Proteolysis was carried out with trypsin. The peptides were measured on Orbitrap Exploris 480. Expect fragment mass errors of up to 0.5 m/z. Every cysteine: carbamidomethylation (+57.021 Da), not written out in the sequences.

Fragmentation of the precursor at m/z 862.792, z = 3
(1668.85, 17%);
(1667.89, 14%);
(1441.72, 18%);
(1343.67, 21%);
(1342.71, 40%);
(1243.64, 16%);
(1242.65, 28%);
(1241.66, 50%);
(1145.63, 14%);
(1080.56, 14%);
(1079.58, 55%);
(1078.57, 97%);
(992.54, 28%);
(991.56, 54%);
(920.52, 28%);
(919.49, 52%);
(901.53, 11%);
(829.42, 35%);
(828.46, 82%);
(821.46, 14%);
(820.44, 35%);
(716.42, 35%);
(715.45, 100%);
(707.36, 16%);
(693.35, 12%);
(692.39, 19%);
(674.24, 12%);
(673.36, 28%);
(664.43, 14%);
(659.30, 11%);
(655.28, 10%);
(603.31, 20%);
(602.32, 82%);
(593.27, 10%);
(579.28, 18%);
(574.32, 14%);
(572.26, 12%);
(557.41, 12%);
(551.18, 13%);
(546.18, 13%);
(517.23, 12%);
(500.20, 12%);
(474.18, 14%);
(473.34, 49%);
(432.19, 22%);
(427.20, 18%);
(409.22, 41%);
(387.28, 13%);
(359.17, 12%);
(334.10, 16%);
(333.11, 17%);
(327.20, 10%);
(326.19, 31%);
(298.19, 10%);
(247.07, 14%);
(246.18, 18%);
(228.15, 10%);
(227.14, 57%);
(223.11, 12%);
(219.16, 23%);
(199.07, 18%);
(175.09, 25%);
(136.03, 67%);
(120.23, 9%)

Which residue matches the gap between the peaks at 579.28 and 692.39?
The two peaks differ by 113.11; this matches leucine or isoleucine (L/I), residue mass 113.08.

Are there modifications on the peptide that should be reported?
No reportable modification.

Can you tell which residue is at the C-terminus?
Arginine, symbol R.

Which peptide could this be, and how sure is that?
{"FVGGAFIGAVPEVTYSYLLENLAR": "almost certain, 99%"}

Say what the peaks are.
imm(Y) 136.03
y1 175.09
a2 219.16
y2 246.18
y3 359.17
b5 432.19
y4 473.34
y4 iso1 474.18
b6 579.28
y5 602.32
y5 iso1 603.31
b14-H2O^2 or a7 664.43
b14^2 673.36
b7 692.39
y6 715.45
y6 iso1 716.42
b9 820.44
b9 iso1 821.46
y7 828.46
y7 iso1 829.42
b10-H2O 901.53
b10 or y16^2 919.49
y8 991.56
y8 iso1 992.54
y9 1078.57
y9 iso1 1079.58
b12 1145.63
y10 1241.66
y10 iso1 1242.65
y11 1342.71
y11 iso1 1343.67
y12 1441.72
y14 1667.89
y14 iso1 1668.85

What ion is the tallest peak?
The identity of the m/z 715.45 peak is y6: the last 6 residues (LENLAR), charge 1+.

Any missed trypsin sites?
No missed cleavages.

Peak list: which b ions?
b5, b6, b7, b9, b12 and b14.

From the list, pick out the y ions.
y1, y2, y3, y4, y5, y6, y7, y8, y9, y10, y11, y12 and y14.